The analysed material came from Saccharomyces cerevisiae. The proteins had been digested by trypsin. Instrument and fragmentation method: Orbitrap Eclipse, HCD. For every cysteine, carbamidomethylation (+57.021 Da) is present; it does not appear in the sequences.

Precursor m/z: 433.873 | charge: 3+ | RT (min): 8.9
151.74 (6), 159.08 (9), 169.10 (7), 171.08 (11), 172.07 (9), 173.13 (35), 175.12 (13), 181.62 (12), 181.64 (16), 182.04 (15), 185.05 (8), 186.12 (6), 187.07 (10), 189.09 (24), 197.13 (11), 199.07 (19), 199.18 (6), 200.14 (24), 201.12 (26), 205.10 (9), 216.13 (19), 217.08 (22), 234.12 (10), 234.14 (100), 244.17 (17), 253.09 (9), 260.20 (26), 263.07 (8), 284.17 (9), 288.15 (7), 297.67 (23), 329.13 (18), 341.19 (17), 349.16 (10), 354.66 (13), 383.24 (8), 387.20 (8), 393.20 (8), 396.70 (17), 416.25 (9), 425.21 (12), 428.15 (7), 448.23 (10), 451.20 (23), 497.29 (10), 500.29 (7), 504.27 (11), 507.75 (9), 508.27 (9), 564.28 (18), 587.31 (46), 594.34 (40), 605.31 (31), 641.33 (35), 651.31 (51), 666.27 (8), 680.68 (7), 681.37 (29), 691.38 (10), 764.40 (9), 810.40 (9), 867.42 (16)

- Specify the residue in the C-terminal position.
  It is lysine (K).

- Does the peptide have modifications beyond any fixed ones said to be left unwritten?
  No reportable modification.

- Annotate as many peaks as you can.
  y3 +HVK (383.24), y4 +N (497.29), y5 +P (594.34), y5++ (297.67), y6 +S (681.37), y6++ (341.19), y7 +E (810.40), y8 +G (867.42), y9++ +F (507.75), b2 +NG (172.07), y7-H2O++ (396.70), y8-H2O++ (425.21)

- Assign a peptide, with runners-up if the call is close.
  NGNFGESPNHVK, probability 99%

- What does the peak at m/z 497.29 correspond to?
  Identity of m/z 497.29: y4 - the last 4 residues (NHVK), charge 1+.

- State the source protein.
  Translation machinery-associated protein 10 (TMA10, Q06177), residues 22 to 33.

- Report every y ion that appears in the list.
  y3, y4, y5, y6, y7, y8 and y9.

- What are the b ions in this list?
  b2.